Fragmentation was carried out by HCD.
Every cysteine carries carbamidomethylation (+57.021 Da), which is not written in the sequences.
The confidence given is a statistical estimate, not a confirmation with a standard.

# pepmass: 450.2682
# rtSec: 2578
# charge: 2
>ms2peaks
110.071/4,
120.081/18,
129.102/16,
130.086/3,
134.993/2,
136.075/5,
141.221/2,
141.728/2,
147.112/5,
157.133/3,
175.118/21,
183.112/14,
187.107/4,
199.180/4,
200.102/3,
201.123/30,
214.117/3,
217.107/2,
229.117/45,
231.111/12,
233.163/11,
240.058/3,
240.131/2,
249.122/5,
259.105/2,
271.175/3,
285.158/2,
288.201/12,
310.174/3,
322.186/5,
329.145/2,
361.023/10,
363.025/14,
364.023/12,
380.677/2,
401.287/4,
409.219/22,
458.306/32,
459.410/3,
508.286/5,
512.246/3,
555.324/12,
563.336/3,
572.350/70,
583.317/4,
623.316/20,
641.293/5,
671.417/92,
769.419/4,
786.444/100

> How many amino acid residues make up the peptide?
Its length is 8 residues.

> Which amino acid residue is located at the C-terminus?
Arginine (R)

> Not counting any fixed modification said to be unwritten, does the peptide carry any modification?
No, none to report.

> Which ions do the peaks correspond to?
175.12: y1 | 288.20: y2 | 401.29: y3 | 458.31: y4 | 572.35: y5 | 671.42: y6 | 786.44: y7 | 229.12: b2 | 271.18: y2-NH3 | 555.32: y5-NH3 | 769.42: y7-NH3 | 310.17: b3-H2O | 201.12: a2 | 214.12: int. VN | 329.15: int. DVN

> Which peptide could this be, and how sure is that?
- IDVNGILR, probability 0.99